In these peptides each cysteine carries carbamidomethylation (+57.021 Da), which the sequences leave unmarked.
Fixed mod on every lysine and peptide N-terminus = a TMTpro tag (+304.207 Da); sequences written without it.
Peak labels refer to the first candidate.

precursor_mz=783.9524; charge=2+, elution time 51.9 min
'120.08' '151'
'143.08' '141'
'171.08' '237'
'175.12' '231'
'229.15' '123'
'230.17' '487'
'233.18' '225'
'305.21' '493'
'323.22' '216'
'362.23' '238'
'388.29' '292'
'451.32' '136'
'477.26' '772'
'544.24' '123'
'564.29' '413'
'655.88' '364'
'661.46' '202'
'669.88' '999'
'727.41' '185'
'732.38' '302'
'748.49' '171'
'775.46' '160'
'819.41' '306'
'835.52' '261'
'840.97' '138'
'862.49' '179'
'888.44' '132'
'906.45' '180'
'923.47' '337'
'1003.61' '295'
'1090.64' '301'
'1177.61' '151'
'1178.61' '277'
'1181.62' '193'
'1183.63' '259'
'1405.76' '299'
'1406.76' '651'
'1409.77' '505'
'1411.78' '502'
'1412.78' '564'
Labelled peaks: 229.15 is y2; 661.46 is y3; 748.49 is y4; 835.52 is y5; 1003.61 is y7; 1090.64 is y8; 362.23 is b1; 477.26 is b2; 564.29 is b3; 732.38 is b5; 819.41 is b6; 906.45 is b7; 669.88 is b8++; 888.44 is b7-H2O; 775.46 is int PASSK; 305.21 is tag ion
Sequence: GDSPASSKPI (high, 99%)
Modified residues: only the fixed ones
Calculated mass: 1565.8910 Da
Precursor error: -0.5 ppm
Share of listed intensity explained: 44%
Protein: Fibronectin (FN1, P02751)
Location: 1616-1625
Protein's organism: Homo sapiens
Measured neutral mass: 1565.890 Da
Cleavage: one end was not made by the enzyme

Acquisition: Sample species: Homo sapiens. The protein sample was treated with trypsin for digestion. Precursors were fragmented using HCD; instrument: Orbitrap Exploris 480.